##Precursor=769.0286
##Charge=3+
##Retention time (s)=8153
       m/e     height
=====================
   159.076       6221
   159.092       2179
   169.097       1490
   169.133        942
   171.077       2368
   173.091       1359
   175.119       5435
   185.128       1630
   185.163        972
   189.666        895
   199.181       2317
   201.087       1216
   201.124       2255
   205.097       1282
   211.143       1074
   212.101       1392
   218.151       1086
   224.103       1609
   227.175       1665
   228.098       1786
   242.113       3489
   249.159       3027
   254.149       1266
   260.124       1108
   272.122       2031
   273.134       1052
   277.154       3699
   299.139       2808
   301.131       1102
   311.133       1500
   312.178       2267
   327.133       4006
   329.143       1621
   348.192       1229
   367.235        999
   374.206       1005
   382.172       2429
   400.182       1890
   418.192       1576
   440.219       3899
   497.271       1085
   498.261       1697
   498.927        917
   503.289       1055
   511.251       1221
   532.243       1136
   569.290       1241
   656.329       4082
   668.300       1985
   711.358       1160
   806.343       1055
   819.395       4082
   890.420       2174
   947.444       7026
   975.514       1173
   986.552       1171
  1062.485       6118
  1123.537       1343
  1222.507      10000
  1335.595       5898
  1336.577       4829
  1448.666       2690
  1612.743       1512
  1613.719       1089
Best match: SASTAIYYLLC(+57.02)DGAYSAWHR
Match confidence: 0.99
Runners-up: none
PTMs: carbamidomethylation on C11
Chemical formula: C104H149N27O31S
Theoretical neutral mass: 2304.0634 Da
Explained intensity: 68%
Bond coverage: 14 of 19
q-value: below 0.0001
Protein's organism: Cupriavidus metallidurans
Precursor neutral mass: 2304.064 Da
Assigned peaks:
159.076 b2
159.092 immonium W
173.091 int TA
175.119 y1
185.128 int AI
199.181 int LL-CO
227.175 int LL
228.098 b3-H2O
242.113 int AST-H2O
249.159 int IY-CO
260.124 int AST
277.154 int IY
299.139 int YY-CO
312.178 y2
327.133 int YY
329.143 b4-H2O
348.192 int AIY
400.182 b5-H2O
418.192 b5
440.219 int IYY
498.261 y3
569.290 y4
656.329 y5
668.300 y11++
819.395 y6
890.420 y7
947.444 y8
1062.485 y9
1222.507 y10
1335.595 y11
1448.666 y12

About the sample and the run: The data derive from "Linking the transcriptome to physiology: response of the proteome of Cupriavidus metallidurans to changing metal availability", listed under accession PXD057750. Source organism: Cupriavidus metallidurans CH34. Digest: trypsin. MS/MS on Orbitrap Exploris 480, fragmentation by HCD.